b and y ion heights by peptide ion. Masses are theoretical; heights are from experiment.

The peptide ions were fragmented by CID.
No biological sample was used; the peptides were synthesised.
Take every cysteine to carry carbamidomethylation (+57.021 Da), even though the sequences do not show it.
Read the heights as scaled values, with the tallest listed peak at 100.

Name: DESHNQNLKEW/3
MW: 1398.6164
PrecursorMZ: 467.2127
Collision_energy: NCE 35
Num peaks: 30
205.097 8 y1
231.621 1 y3²⁺
235.088 1 b4²⁺
245.077 22 b2
288.163 1 y4²⁺
292.109 2 b5²⁺
332.109 1 b3
334.140 4 y2
345.184 2 y5²⁺
356.138 12 b6²⁺
409.214 2 y6²⁺
413.160 12 b7²⁺
462.235 3 y3
466.235 1 y7²⁺
469.168 1 b4
533.749 2 b9²⁺
534.765 4 y8²⁺
575.319 19 y4
578.281 100 y9²⁺
583.211 4 b5
598.271 18 b10²⁺
642.802 2 y10²⁺
689.362 13 y5
711.269 3 b6
817.420 1 y6
825.312 2 b7
931.463 1 y7
938.396 1 b8
1066.491 1 b9
1068.522 1 y8

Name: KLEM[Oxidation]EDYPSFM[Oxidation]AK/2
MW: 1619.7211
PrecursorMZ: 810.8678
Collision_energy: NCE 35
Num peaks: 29
242.186 1 b2
365.185 5 y3
371.229 5 b3
381.671 1 b6²⁺
430.205 1 y7²⁺
487.718 1 y8²⁺
512.254 4 y4
518.264 2 b4
552.239 1 y9²⁺
555.245 2 b9²⁺
599.286 4 y5
647.307 6 b5
696.339 60 y6
702.297 4 b11²⁺
737.815 7 b12²⁺
746.820 100 y12²⁺
762.334 73 b6
859.402 77 y7
925.397 33 b7
974.429 18 y8
1022.450 2 b8
1103.471 11 y9
1109.482 5 b9
1250.507 13 y10
1256.550 10 b10
1379.549 12 y11
1403.586 6 b11
1474.623 7 b12
1492.633 10 y12

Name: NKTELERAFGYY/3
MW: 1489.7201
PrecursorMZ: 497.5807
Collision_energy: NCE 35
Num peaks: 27
182.081 100 y1
237.121 1 b4²⁺
243.145 1 b2
293.663 1 b5²⁺
344.193 1 b3
345.145 12 y2
358.185 2 b6²⁺
388.690 1 y6²⁺
402.166 12 y3
436.235 7 b7²⁺
453.211 3 y7²⁺
471.754 14 b8²⁺
473.235 2 b4
545.288 50 b9²⁺
549.234 6 y4
573.799 47 b10²⁺
574.275 23 y9²⁺
586.320 1 b5
620.271 2 y5
624.798 2 y10²⁺
688.846 1 y11²⁺
715.362 1 b6
776.373 3 y6
871.463 1 b7
905.415 1 y7
942.500 1 b8
1018.499 1 y8

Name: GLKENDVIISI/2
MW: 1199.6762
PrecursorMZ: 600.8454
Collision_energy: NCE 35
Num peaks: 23
171.113 1 b2
219.134 42 y2
299.208 2 b3
329.164 1 b6²⁺
332.218 21 y3
378.698 1 b7²⁺
428.250 1 b4
435.240 9 b8²⁺
445.302 16 y4
491.782 34 b9²⁺
515.793 1 y9²⁺
535.298 62 b10²⁺
542.293 4 b5
544.370 5 y5
657.320 5 b6
659.397 2 y6
756.389 33 b7
773.440 1 y7
869.473 68 b8
902.483 3 y8
982.557 100 b9
1030.578 2 y9
1069.589 6 b10

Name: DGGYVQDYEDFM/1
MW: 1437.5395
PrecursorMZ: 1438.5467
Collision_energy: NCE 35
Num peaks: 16
412.154 1 y3
492.209 17 b5
541.196 3 y4
620.267 26 b6
704.260 7 y5
735.294 37 b7
819.287 12 y6
898.358 69 b8
947.345 50 y7
1027.400 64 b9
1046.414 31 y8
1142.427 63 b10
1209.477 10 y9
1266.498 5 y10
1289.496 100 b11
1323.520 2 y11

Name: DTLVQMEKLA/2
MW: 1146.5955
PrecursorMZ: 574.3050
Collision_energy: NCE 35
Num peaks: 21
203.139 11 y2
217.082 2 b2
296.162 1 y5²⁺
330.166 13 b3
331.234 13 y3
360.191 1 y6²⁺
409.726 1 y7²⁺
429.234 27 b4
460.277 10 y4
473.239 100 b8²⁺
529.781 59 b9²⁺
557.293 18 b5
591.317 14 y5
688.333 12 b6
719.376 36 y6
817.376 40 b7
818.444 31 y7
931.528 6 y8
945.471 96 b8
1032.576 1 y9
1058.555 11 b9